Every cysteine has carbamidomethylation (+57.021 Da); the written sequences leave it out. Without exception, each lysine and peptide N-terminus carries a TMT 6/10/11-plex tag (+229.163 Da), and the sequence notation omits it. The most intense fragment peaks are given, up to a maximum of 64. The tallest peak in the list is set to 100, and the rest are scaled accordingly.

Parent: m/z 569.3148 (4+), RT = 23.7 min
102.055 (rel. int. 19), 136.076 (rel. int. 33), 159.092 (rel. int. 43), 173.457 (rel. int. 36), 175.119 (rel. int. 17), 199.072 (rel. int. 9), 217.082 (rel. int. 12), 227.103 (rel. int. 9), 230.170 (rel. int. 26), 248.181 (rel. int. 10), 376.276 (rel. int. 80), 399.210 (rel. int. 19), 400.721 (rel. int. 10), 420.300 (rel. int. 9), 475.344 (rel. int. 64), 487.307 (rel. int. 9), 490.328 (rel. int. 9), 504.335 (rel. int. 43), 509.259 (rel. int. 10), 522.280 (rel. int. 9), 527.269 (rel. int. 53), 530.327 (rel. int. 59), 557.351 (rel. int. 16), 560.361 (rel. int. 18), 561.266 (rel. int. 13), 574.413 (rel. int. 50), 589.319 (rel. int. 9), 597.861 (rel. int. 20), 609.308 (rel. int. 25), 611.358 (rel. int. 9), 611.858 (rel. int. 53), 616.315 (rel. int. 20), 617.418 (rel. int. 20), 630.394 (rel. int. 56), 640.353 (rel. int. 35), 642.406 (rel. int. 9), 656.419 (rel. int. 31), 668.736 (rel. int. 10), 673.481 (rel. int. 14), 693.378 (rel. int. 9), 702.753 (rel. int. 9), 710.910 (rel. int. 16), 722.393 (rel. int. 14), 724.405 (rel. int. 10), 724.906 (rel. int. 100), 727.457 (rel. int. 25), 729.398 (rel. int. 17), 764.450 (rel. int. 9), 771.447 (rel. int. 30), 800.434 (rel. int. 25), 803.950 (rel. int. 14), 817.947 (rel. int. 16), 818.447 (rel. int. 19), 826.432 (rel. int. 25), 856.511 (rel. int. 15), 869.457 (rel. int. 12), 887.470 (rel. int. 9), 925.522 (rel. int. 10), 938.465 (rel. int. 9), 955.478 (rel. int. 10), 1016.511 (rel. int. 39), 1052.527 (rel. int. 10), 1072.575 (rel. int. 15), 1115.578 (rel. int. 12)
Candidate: EITEKYPEWLQSHR
Posterior probability: 99%
Calculated monoisotopic mass: 2273.2210 Da; Explained intensity: 37%; Backbone bonds with an ion: 8 of 13; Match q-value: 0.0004; Protein's organism: Homo sapiens; Measured neutral mass: 2273.230 Da
Peak labels: imm E (102.055), imm Y (136.076), imm W (159.092), y_1 (175.119), intact tag (230.170), y_3 (399.210), y_4-H2O (509.259), y_4 (527.269), b_5 2+ (530.327), b_6 2+ (611.858), y_5 (640.353), b_8 2+ (724.906), b_9 2+ (817.947), b_9 2+ iso1 (818.447), y_6 (826.432), y_7 (955.478), y_8 (1052.527)

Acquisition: Species: Homo sapiens. Experimental condition: material: sperm from semen; clinical group: normal. The enzyme used for digestion was trypsin. Fragmentation was carried out by HCD, with Orbitrap Fusion as the instrument.